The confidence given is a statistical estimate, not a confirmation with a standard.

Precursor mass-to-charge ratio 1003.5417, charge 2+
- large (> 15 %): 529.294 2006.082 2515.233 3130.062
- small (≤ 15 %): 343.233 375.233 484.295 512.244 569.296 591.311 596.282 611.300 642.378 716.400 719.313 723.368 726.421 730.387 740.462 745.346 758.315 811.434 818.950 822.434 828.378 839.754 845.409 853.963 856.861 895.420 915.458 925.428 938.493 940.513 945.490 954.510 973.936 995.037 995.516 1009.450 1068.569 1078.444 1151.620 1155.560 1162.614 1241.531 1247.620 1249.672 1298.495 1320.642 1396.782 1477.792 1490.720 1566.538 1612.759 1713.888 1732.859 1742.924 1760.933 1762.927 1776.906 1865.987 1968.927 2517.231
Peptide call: LEGPDVSLKGPGVDLPSVNL, good
Mods: none | Elemental formula: C89H148N22O30 | Error: -2.2 ppm | Share of listed intensity explained: 46% | Measured neutral mass: 2005.069 Da | Specificity: one end was not made by the enzyme | Residues the ladder does not order: L1-G3, P4-V6, S7-V13, P16-V18, N19-L20
Labelled peaks: y5 (529.294); b6 (611.300); y6 (642.378); b15-H2O^2 (730.387); b17-H2O^2 (822.434); y17^2 (853.963); y19-NH3^2 (938.493); p-NH3^2 (995.037); b13 (1249.672); b15 (1477.792); b18-H2O (1742.924); b18 (1760.933); p (2006.082)

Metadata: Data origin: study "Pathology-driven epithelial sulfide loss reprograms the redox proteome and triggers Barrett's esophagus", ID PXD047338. organism=Homo sapiens. Conditions of this sample: material: esophageal biopsy. Cleaved with trypsin. Acquisition instrument: timsTOF Pro 2.